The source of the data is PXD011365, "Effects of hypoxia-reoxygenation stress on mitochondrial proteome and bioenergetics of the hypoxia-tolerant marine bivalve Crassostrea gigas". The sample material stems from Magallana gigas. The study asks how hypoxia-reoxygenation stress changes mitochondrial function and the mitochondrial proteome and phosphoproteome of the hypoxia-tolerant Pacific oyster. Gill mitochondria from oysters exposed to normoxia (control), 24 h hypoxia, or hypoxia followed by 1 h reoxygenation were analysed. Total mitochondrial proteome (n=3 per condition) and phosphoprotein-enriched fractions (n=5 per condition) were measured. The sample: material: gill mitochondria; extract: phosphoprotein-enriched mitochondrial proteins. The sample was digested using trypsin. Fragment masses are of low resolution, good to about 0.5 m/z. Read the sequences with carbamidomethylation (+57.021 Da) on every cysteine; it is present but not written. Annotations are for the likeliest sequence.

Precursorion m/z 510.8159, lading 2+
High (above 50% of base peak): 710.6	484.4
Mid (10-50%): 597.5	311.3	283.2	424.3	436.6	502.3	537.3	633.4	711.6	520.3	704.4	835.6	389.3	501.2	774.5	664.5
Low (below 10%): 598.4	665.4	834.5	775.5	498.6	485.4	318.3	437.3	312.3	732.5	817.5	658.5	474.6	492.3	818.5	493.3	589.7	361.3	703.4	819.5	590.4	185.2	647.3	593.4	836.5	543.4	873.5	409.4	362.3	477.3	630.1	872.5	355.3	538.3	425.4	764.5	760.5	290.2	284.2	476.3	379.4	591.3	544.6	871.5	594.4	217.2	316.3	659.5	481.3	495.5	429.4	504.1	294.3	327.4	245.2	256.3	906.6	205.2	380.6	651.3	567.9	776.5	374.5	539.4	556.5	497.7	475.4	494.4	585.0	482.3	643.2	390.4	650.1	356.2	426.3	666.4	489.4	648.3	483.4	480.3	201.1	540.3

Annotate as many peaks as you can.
{"y4": 484.4, "y5": 597.5, "y6": 710.6, "y7": 873.5, "b2": 311.3, "b3": 424.3, "b4": 537.3, "a2": 283.2, "b3 M+1": 425.4, "y4 M+1": 485.4, "b4 M+1": 538.3, "y5 M+1": 598.4, "y6 M+1": 711.6}

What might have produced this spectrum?
FYILPVIR (90%)

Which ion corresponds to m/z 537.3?
The ion observed at m/z 537.3 is b4. It represents the first 4 residues (FYIL), charge 1+.

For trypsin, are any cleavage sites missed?
No, none.

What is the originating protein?
Stabilin-2 (A0A8W8LXQ3), residues 1207 to 1214 (shared; other genes: 1).